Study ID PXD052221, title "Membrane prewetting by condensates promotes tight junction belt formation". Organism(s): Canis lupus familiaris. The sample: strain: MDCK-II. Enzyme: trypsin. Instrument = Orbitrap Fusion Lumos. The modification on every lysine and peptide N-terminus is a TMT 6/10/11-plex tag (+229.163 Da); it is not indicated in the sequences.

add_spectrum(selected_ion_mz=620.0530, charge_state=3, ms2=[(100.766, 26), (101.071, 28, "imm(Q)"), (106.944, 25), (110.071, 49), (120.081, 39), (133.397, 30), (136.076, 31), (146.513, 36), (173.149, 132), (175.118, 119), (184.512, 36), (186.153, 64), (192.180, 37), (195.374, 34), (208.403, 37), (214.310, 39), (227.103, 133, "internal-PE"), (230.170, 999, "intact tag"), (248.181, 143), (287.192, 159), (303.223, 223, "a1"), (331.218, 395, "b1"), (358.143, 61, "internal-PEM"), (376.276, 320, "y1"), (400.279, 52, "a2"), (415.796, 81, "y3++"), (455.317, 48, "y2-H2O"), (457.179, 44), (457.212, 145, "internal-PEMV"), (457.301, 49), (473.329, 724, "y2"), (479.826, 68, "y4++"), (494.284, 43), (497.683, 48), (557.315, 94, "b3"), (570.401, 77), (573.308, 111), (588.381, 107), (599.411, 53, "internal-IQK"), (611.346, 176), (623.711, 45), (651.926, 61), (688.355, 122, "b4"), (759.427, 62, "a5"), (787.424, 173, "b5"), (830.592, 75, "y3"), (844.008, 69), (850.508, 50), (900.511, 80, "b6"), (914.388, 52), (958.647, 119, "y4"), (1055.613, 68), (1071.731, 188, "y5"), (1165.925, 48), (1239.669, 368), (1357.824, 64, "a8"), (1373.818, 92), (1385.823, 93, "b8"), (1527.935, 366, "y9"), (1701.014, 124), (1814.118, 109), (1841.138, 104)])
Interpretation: TPEMVIQKPK
Confidence: 0.99
Not ruled out: none
Modifications: only the fixed ones; Theoretical neutral mass: 1857.1366 Da; Mass error: +0.3 ppm; Explained intensity: 62%; Backbone bonds with an ion: 8 of 9; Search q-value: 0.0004; Measured neutral mass: 1857.137 Da